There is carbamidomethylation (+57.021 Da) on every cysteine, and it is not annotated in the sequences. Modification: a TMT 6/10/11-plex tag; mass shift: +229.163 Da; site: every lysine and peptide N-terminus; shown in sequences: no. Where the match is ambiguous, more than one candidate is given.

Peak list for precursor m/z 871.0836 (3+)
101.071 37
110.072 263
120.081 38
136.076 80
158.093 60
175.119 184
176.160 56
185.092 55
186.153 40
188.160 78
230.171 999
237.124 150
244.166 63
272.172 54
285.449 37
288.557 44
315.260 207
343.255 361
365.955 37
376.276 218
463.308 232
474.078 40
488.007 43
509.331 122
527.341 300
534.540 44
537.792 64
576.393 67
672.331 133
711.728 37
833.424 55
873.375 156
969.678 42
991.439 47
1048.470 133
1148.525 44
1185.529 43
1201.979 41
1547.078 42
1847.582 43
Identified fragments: [(175.12, "y1"), (272.17, "y2"), (672.33, "y6"), (991.44, "y8"), (1048.47, "y9"), (1185.53, "y10"), (343.26, "b1"), (527.34, "b3"), (158.09, "y1-NH3"), (873.38, "y7-NH3"), (509.33, "b3-H2O"), (315.26, "a1"), (185.09, "PS internal"), (110.07, "immonium H"), (230.17, "whole tag")]
Match: LPSPPNTVDM(ox)EHGTW(diox)PSESPR (35%)

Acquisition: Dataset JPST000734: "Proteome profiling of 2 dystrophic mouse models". Taxonomy: Mus musculus. Sample details: strain: C57BL/6 background; material: tibialis anterior muscle; health: mixed: healthy and Duchenne muscular dystrophy models; time: 80 weeks of age; multiplexed genotypes: wild type, mdx, mdx52 (3 mice each); fraction: IEF fraction 58. The protein sample was treated with trypsin for digestion. Mass spectrometer: Q Exactive. Fragmentation method: HCD.